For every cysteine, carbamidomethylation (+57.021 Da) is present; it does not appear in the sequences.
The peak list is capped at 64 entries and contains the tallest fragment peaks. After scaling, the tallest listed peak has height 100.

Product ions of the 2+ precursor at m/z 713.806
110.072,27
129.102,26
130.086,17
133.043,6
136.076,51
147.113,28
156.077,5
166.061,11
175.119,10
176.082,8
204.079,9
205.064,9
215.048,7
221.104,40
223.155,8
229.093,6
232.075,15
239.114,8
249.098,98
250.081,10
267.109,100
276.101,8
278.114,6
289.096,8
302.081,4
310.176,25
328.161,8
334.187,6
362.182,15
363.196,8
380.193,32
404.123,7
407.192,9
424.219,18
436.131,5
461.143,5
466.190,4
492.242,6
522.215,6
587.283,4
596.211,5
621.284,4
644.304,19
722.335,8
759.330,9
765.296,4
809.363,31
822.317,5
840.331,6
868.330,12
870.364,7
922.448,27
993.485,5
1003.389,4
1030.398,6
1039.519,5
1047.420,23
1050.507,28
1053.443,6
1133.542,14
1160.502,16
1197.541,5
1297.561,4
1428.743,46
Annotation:
- y1, 147.11
- y2, 310.18
- y3, 424.22
- y4, 587.28
- y5, 644.30
- y6, 759.33
- y8, 1047.42
- y9, 1160.50
- y10, 1297.56
- b2, 267.11
- b3, 380.19
- b7, 840.33
- b8, 1003.39
- y1-H2O, 129.10
- y1-NH3, 130.09
- y3-NH3, 407.19
- y7-NH3, 870.36
- y8-NH3, 1030.40
- b2-H2O, 249.10
- b3-H2O, 362.18
- b4-H2O, 522.22
- b6-H2O, 765.30
- b7-H2O, 822.32
- a2, 239.11
- int(YN), 278.11
- int(CQ), 289.10
- int(CQD), 404.12
- int(CQDG), 461.14
- Imm-H, 110.07
- Imm-C(cam), 133.04
- Imm-Y, 136.08
Possible peptides:
  EHICQDGYNYK (confidence 99%)
Elemental formula: C61H87N17O21S
Explained intensity: 61%
Cleavages seen: 9 of 10
Order not shown by the fragments: C4-Q5

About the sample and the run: Organisms in this study: Spodoptera frugiperda and Trichoplusia ni. Experimental condition: strain: Sf21; material: cells; extract: tryptic peptides, high pH reversed-phase prefractionated; method: MaxQuant Andromeda peak list, HCD FTMS. The peptides result from digestion with trypsin. Fragment m/z values are singly charged equivalents where a charge could be assigned, and as recorded otherwise.